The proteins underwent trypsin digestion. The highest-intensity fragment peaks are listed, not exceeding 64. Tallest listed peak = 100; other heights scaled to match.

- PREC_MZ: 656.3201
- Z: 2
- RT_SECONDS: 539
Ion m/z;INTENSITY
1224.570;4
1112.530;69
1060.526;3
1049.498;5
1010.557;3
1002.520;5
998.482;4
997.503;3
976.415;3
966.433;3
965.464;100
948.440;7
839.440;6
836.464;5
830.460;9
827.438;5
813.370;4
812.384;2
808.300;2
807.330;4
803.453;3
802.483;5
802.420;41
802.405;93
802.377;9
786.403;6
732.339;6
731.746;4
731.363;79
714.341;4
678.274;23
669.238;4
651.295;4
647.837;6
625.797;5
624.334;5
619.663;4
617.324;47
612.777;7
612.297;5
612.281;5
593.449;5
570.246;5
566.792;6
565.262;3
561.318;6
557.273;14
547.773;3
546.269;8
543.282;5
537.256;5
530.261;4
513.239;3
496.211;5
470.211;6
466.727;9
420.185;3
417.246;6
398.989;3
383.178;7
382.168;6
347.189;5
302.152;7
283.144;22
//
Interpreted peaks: y3 at 417.246; y5 at 617.324; y6 at 731.363; y7 at 802.405; y8 at 965.464; y9 at 1112.530; y6-NH3 at 714.341; y8-NH3 at 948.440; y9-H2O++ at 547.773; y10-NH3++ at 612.281; int(YANA) at 420.185
Top candidate: AQFYANAEELR, 0.99
Modified residues: none
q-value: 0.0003
Precursor neutral mass: 1310.626 Da
Order taken from the database: A1-Q2, A7-E8, E9-R11